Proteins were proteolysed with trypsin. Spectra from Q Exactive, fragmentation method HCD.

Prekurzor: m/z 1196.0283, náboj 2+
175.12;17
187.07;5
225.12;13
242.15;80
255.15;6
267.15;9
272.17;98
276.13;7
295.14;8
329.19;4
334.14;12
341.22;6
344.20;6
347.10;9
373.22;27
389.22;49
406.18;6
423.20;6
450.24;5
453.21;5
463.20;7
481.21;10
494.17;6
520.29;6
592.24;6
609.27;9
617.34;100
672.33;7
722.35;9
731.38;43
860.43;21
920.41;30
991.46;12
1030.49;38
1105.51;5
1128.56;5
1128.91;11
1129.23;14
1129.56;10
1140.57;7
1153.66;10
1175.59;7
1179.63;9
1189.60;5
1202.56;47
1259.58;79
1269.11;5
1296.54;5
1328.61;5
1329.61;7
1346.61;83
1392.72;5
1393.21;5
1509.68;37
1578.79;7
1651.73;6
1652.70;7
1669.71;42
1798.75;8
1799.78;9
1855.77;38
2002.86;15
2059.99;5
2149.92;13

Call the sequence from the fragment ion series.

For precursor m/z 1196.0283 and charge 2+: neutral mass 2390.042 Da.

Take water plus a proton (19.018) as the start and read the y series from the C-terminus:
y1 175.12: +156.10 = R
y2 272.17: +97.05 = P
y3 373.22: +101.05 = T
y4 520.29: +147.07 = F
y5 617.34: +97.05 = P
y6 731.38: +114.04 = N
y7 860.43: +129.05 = E
y8 991.46: +131.03 = M
y9 1105.51: +114.05 = N
y10 1202.56: +97.05 = P
y11 1259.58: +57.02 = G
y12 1346.61: +87.03 = S
y13 1509.68: +163.07 = Y
y14 1669.71: +160.03 = C(+57.02)
y15 1798.75: +129.04 = E
y16 1855.77: +57.02 = G
y18 2149.92: +294.15 = maybe F + F
From: last y ion; to: whole peptide (MH+); difference: 241.13 = maybe L/I + Q; order not shown

b series from the N-terminal end, starting value H+ (1.007):
b2 242.15: +241.14 = maybe L/I + Q; order not shown
b3 389.22: +147.07 = F
b ion 722.35: +333.13 = maybe F + W, or M(+15.99) + W; order not shown

Across the two ladders, b 389.22 to the complement of y 1855.77: 147.07 = F

These singly charged ions give only part of the sequence: (241.14 Da)FFGEC[Carbamidomethyl]YSGPNMENPFTPR.

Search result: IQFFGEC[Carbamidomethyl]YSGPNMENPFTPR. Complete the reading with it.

Gap 241.14 -> IQ (241.143)
Its calculated mass is 2390.046 Da, and the precursor gives 2390.042.

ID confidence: 99%
Marked peaks: 175.12 = y1; 272.17 = y2; 373.22 = y3; 520.29 = y4; 617.34 = y5; 731.38 = y6; 860.43 = y7; 991.46 = y8; 1105.51 = y9; 1202.56 = y10; 1259.58 = y11; 1346.61 = y12; 1509.68 = y13; 1669.71 = y14; 1798.75 = y15; 1855.77 = y16; 2149.92 = y18; 242.15 = b2; 389.22 = b3; 722.35 = b6; 255.15 = y2-NH3; 1328.61 = y12-H2O; 225.12 = b2-NH3; 187.07 = internal GE; 267.15 = internal FF-CO; 276.13 = internal QF; 295.14 = internal FF; 334.14 = internal FGE; 347.10 = internal GEC[Carbamidomethyl]; 423.20 = internal QFF; 481.21 = internal FFGE; 494.17 = internal FGEC[Carbamidomethyl]; 1329.61 = y12-H2O isotope